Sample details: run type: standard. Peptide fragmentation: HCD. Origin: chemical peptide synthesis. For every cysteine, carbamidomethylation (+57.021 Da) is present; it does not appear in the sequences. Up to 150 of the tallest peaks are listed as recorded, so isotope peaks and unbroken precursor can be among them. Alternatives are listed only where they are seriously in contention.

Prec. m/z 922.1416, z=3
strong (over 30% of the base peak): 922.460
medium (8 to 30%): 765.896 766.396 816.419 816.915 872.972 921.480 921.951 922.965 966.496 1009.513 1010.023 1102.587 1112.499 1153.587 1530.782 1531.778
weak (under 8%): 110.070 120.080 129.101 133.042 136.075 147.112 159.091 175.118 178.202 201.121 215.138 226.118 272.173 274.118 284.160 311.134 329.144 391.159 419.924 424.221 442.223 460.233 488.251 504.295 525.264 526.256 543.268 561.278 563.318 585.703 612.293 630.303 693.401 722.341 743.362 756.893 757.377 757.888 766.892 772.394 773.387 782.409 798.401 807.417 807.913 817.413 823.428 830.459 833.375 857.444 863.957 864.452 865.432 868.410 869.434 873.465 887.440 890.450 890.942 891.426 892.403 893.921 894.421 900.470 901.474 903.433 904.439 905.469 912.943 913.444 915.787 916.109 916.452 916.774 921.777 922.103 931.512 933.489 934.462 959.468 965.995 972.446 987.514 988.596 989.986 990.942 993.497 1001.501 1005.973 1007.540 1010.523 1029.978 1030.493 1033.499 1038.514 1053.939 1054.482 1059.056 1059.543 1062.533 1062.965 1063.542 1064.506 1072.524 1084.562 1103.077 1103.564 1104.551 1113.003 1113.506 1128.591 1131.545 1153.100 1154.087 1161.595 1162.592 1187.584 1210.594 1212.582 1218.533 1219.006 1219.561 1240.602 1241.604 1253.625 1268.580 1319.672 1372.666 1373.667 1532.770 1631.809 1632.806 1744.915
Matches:
- ASTSLTSVSWITPNGTVMTHGAYKVR	confident
Modified residues: none
Elemental formula: C121H194N34O38S
Bond coverage: 15 of 25
Order taken from the database: A1-L5, P13-N14, G15-T16, G21-V25
Fragment assignments:
175.118: y1
693.401: y6
830.459: y7
931.512: y8
1062.533: y9
1161.595: y10
1319.672: y12
1530.782: y14
765.896: y14^2
1631.809: y15
816.419: y15^2
1744.915: y16
872.972: y16^2
965.995: y17^2
1009.513: y18^2
1059.056: y19^2
1102.587: y20^2
1153.100: y21^2
460.233: b5
561.278: b6
756.893: y14-18^2
757.377: y14-17^2
807.417: y15-18^2
863.957: y16-18^2
864.452: y16-17^2
329.144: b4-18
442.223: b5-18
543.268: b6-18
630.303: b7-18
916.452: precursor-17^3
201.121: internal-SL
215.138: internal-LT
274.118: internal-SW
488.251: internal-SWIT
110.070: Imm-H
136.075: Imm-Y
159.091: Imm-W
766.396: y14^2 iso1
766.892: y14^2 iso2
807.913: y15-18^2 iso1
816.915: y15^2 iso1
817.413: y15^2 iso2
966.496: y17^2 iso1
1010.023: y18^2 iso1
1010.523: y18^2 iso2
1063.542: y9 iso1
1162.592: y10 iso1
1531.778: y14 iso1
1532.770: y14 iso2
1632.806: y15 iso1